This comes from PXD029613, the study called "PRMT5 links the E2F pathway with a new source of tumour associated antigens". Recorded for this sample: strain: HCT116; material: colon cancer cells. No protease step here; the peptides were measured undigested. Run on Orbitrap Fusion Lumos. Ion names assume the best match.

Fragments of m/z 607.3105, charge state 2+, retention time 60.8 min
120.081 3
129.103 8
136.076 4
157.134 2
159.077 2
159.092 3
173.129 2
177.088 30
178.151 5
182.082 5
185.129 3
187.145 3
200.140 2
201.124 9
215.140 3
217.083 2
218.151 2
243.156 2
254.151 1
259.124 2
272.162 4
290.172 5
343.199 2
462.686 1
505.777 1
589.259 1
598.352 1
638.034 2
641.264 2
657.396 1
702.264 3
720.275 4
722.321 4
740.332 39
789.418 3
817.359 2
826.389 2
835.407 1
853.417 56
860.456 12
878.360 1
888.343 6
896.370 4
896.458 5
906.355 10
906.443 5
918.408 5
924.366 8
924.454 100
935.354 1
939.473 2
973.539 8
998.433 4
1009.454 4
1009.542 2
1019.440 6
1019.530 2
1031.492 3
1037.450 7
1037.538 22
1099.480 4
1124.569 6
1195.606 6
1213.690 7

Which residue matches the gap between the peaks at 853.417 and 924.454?
The two peaks differ by 71.037; this matches alanine (A), residue mass 71.037.

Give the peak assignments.
imm. Y 136.076
internal-LA-CO 157.134
y2-H2O 159.077
internal-LS-CO 173.129
y2 177.088
internal-LA 185.129
internal-LS 201.124
y3-H2O 272.162
y3 290.172
y4-H2O 343.199
b5 641.264
b6-H2O 722.321
b6 740.332
b7-CH4SO 789.418
b7-H2O 835.407
b7 853.417
b8-CH4SO 860.456
a8 896.458
b8-H2O 906.443
b8 924.454
b9-CH4SO 973.539
a9 1009.542
b9-H2O 1019.530
b9 1037.538
b10 1124.569

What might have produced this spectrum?
1. KM[+15.9949]YDSVLALSA [0.99]

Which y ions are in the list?
y2 and y3.

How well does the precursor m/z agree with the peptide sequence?
Calculation gives m/z 607.3103, hence an error of +0.3 ppm.